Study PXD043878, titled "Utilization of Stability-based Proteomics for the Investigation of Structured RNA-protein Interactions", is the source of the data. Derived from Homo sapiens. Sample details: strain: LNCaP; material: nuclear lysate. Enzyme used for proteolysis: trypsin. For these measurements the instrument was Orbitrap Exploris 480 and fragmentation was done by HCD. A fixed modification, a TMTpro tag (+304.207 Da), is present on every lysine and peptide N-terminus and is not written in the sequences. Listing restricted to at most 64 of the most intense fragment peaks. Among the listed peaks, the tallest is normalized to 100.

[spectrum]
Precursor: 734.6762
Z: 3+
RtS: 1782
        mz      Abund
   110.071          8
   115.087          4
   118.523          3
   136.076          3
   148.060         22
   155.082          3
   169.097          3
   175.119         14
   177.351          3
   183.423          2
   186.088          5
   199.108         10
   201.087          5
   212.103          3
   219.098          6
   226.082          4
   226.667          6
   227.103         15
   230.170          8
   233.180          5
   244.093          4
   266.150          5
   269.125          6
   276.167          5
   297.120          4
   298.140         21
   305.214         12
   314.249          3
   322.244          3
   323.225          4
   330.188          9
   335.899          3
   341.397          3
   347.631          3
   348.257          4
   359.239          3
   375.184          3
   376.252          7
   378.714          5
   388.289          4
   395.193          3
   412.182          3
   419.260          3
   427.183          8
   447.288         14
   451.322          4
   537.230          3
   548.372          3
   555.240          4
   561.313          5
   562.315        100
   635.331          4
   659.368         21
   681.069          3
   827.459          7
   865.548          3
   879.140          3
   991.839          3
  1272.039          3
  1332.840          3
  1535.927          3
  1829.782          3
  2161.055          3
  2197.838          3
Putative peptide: AADPPAENSSAPEAEQGGAE, 90%
PTMs: only the fixed ones; Formula: C84[13C]7H141N23[15N]2O38; Backbone bonds with an ion: 7 of 19; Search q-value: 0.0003; Measured neutral mass: 2201.007 Da; Residues the ladder does not order: P5-A6, E7-G18
Identified fragments: [(148.060, "y1"), (169.097, "int PA"), (186.088, "int QG"), (199.108, "int PE-28"), (201.087, "y2-18"), (219.098, "y2"), (226.082, "int EN-18"), (227.103, "int PE"), (244.093, "int EN"), (266.150, "int PPA"), (298.140, "int PAE"), (305.214, "intact tag"), (348.257, "a1"), (376.252, "b1"), (395.193, "int PPAE"), (412.182, "int PAEN"), (427.183, "int PEAE"), (447.288, "b2"), (555.240, "int PEAEQ"), (562.315, "b3"), (659.368, "b4"), (827.459, "b6")]